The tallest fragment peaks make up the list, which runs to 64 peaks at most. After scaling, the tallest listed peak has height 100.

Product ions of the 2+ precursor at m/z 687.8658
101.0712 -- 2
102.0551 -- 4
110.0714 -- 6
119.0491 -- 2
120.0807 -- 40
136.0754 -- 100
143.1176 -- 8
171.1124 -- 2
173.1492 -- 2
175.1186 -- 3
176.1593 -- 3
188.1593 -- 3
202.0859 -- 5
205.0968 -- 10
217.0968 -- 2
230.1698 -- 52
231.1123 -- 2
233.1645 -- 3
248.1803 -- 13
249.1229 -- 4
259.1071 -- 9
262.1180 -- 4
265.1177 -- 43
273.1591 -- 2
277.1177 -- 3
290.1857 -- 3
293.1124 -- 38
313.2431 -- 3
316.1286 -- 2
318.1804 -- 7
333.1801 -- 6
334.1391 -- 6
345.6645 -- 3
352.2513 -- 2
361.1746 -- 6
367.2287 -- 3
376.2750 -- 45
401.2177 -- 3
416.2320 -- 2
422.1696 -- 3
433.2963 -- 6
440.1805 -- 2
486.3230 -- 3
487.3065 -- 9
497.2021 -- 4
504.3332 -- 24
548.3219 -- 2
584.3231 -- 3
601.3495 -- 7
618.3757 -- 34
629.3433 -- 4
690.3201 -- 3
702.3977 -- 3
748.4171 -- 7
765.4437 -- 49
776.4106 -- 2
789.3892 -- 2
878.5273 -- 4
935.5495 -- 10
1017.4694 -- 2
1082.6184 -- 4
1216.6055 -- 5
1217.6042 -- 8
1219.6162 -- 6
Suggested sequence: YEFGIFNQK(tmt), 99%
Mods: a TMT 6/10/11-plex tag on K9
Calculated monoisotopic mass: 1373.7182 Da
Share of listed intensity explained: 81%
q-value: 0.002
Labelled peaks: {"y1": 376.2750, "y2": 504.3332, "y3": 618.3757, "y4": 765.4437, "y5": 878.5273, "y6": 935.5495, "y7": 1082.6184, "b2": 293.1124, "b3": 440.1805, "b4": 497.2021, "y2-H2O": 486.3230, "y2-NH3": 487.3065, "y3-NH3": 601.3495, "y4-NH3": 748.4171, "b3-H2O": 422.1696, "a2": 265.1177, "int GI-CO": 143.1176, "int GI": 171.1124, "int FG": 205.0968, "int EF-CO": 249.1229, "int EF-H2O": 259.1071, "int FN": 262.1180, "int EF": 277.1177, "int EFG-H2O": 316.1286, "int FGI": 318.1804, "int EFG": 334.1391, "immonium Q": 101.0712, "immonium E": 102.0551, "immonium F": 120.0807, "immonium Y": 136.0754, "cleaved tag": 230.1698}

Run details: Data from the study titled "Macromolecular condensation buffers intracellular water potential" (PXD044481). Material from Mus musculus was analysed. Conditions of this sample: material: primary lung fibroblasts; tmt channels: control, hypoosmotic, hyperosmotic, low temperature, high temperature (duplicates) mixed in one run. Proteolytic enzyme: trypsin. Fragment spectra were generated by HCD and measured on Q Exactive.